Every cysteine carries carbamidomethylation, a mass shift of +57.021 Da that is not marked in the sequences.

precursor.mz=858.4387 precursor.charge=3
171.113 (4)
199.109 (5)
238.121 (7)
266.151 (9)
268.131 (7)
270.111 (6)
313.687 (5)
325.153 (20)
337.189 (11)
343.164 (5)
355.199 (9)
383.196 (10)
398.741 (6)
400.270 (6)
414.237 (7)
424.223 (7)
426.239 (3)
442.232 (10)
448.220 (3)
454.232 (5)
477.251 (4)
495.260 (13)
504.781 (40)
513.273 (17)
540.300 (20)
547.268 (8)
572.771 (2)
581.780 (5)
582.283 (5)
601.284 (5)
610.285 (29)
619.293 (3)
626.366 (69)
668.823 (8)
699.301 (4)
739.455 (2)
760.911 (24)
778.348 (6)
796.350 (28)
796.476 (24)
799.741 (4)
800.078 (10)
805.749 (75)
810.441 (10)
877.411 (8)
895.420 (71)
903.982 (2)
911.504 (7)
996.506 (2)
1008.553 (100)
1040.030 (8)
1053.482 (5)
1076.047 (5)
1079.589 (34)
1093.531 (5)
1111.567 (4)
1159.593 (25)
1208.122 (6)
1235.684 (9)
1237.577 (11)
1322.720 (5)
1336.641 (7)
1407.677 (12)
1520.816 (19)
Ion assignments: y3 +RPK at 400.270, y5 +PE at 626.366, y5^2+ at 313.687, y6 +I at 739.455, y7 +G at 796.476, y7^2+ at 398.741, y8 +D at 911.504, y9 +P at 1008.553, y9^2+ at 504.781, y10 +A at 1079.589, y10^2+ at 540.300, y12 +GV at 1235.684, y13 +S at 1322.720, y15 +PT at 1520.816, y15^2+ at 760.911, y16^2+ +V at 810.441, y20^2+ at 996.506, y21^2+ +S at 1040.030, y24^2+ +PAA at 1159.593, y25^2+ +P at 1208.122, y25^3+ at 805.749, b5 at 424.223, b6 +A at 495.260, b12 at 1053.482, b3-18 at 238.121, b6-18 at 477.251, internal VA at 171.113, internal PT at 199.109, internal PPA at 266.151, internal PDG at 270.111, internal PPAA at 337.189, internal PTSG at 343.164, internal ADVP at 383.196, internal PTSGV at 442.232, internal PTSGVA at 513.273
Proposed sequence: ASPPAASADADVPTSGVAPDGIPERPK (almost certain)
Molecular formula: C110H177N31O40
Theoretical neutral mass: 2572.2769 Da
Matched intensity: 67%

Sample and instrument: The sample is from Homo sapiens. Note that fragmentation was by HCD.